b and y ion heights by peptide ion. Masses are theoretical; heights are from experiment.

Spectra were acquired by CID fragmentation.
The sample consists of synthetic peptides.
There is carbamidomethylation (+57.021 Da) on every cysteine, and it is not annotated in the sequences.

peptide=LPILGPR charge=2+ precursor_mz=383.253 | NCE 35
#1 211.144 14 [b2]
#2 272.172 2 [y2]
#3 278.184 5 [y5++]
#4 324.228 13 [b3]
#5 326.711 100 [y6++]
#6 329.193 30 [y3]
#7 437.312 9 [b4]
#8 442.277 26 [y4]
#9 494.334 1 [b5]
#10 555.361 28 [y5]
#11 652.414 10 [y6]

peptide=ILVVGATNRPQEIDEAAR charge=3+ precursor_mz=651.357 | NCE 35
#1 227.175 13 [b2]
#2 281.135 3 [y5++]
#3 326.244 14 [b3]
#4 425.312 8 [b4]
#5 446.236 3 [y4]
#6 462.785 2 [b9++]
#7 482.334 3 [b5]
#8 514.754 3 [y9++]
#9 553.371 4 [b6]
#10 561.263 2 [y5]
#11 592.805 3 [y10++]
#12 639.862 5 [b12++]
#13 674.347 1 [y6]
#14 696.404 2 [b13++]
#15 700.350 17 [y12++]
#16 735.868 18 [y13++]
#17 764.379 100 [y14++]
#18 813.913 74 [y15++]
#19 853.957 2 [b16++]
#20 863.448 88 [y16++]
#21 919.990 5 [y17++]
#22 924.562 1 [b9]
#23 1028.501 3 [y9]

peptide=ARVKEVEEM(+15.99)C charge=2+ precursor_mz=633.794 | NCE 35
#1 179.048 5 [y1]
#2 228.146 11 [b2]
#3 326.084 58 [y2]
#4 327.214 9 [b3]
#5 342.214 1 [b6++]
#6 455.126 65 [y3]
#7 471.256 14 [b8++]
#8 520.225 6 [y8++]
#9 544.774 77 [b9++]
#10 584.169 77 [y4]
#11 598.276 6 [y9++]
#12 683.237 100 [y5]
#13 812.280 89 [y6]
#14 940.375 6 [y7]
#15 941.505 96 [b8]
#16 1039.443 10 [y8]
#17 1088.541 24 [b9]

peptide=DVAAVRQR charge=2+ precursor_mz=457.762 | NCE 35
#1 175.119 10 [y1]
#2 215.103 7 [b2]
#3 279.677 1 [y4++]
#4 286.140 7 [b3]
#5 303.178 5 [y2]
#6 315.196 3 [y5++]
#7 350.714 9 [y6++]
#8 357.177 8 [b4]
#9 370.706 2 [b7++]
#10 400.248 100 [y7++]
#11 558.347 2 [y4]
#12 612.346 11 [b6]
#13 629.384 3 [y5]
#14 700.421 3 [y6]
#15 740.405 4 [b7]

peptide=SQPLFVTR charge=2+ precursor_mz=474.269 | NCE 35
#1 216.098 36 [b2]
#2 366.724 21 [y6++]
#3 375.235 2 [y3]
#4 426.235 2 [b4]
#5 522.303 3 [y4]
#6 573.303 1 [b5]
#7 732.440 100 [y6]

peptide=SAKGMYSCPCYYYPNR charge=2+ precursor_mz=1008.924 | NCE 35
#1 344.193 2 [b4]
#2 386.215 28 [y3]
#3 475.233 10 [b5]
#4 549.278 32 [y4]
#5 638.297 19 [b6]
#6 712.341 19 [y5]
#7 725.329 9 [b7]
#8 865.842 1 [y13++]
#9 875.405 10 [y6]
#10 885.359 28 [b8]
#11 921.868 2 [b15++]
#12 929.889 76 [y14++]
#13 965.408 6 [y15++]
#14 982.412 2 [b9]
#15 1035.435 4 [y7]
#16 1132.488 100 [y8]
#17 1142.443 4 [b10]
#18 1292.519 35 [y9]
#19 1305.506 7 [b11]
#20 1379.551 57 [y10]
#21 1468.569 20 [b12]
#22 1542.614 36 [y11]
#23 1631.633 29 [b13]
#24 1673.655 8 [y12]
#25 1730.676 28 [y13]

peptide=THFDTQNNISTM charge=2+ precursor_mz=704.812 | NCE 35
#1 239.114 4 [b2]
#2 251.106 16 [y2]
#3 338.138 26 [y3]
#4 386.182 6 [b3]
#5 422.683 6 [b7++]
#6 451.222 8 [y4]
#7 479.704 8 [b8++]
#8 501.209 8 [b4]
#9 536.246 32 [b9++]
#10 565.265 10 [y5]
#11 579.762 12 [b10++]
#12 602.257 12 [b5]
#13 630.286 34 [b11++]
#14 654.288 10 [y11++]
#15 679.308 24 [y6]
#16 730.315 10 [b6]
#17 807.367 2 [y7]
#18 844.358 10 [b7]
#19 908.414 6 [y8]
#20 958.401 16 [b8]
#21 1023.441 2 [y9]
#22 1071.485 100 [b9]
#23 1158.517 26 [b10]
#24 1259.565 2 [b11]

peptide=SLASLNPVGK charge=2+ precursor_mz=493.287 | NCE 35
#1 147.113 3 [y1]
#2 201.123 35 [b2]
#3 204.134 7 [y2]
#4 272.160 17 [b3]
#5 303.203 2 [y3]
#6 314.195 2 [y6++]
#7 357.711 1 [y7++]
#8 359.193 10 [b4]
#9 393.229 15 [y8++]
#10 400.255 21 [y4]
#11 449.771 4 [y9++]
#12 472.277 15 [b5]
#13 514.298 27 [y5]
#14 586.320 9 [b6]
#15 627.382 20 [y6]
#16 714.414 43 [y7]
#17 782.441 8 [b8]
#18 785.452 100 [y8]
#19 839.462 7 [b9]

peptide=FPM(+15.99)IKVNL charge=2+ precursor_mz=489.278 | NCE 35
#1 245.128 8 [b2]
#2 246.145 4 [y2]
#3 345.213 2 [y3]
#4 367.217 7 [y6++]
#5 392.164 3 [b3]
#6 415.744 100 [y7++]
#7 423.731 14 [b7++]
#8 473.308 6 [y4]
#9 505.248 4 [b4]
#10 586.392 7 [y5]
#11 633.343 2 [b5]
#12 732.411 5 [b6]
#13 733.428 18 [y6]
#14 830.480 5 [y7]
#15 846.454 6 [b7]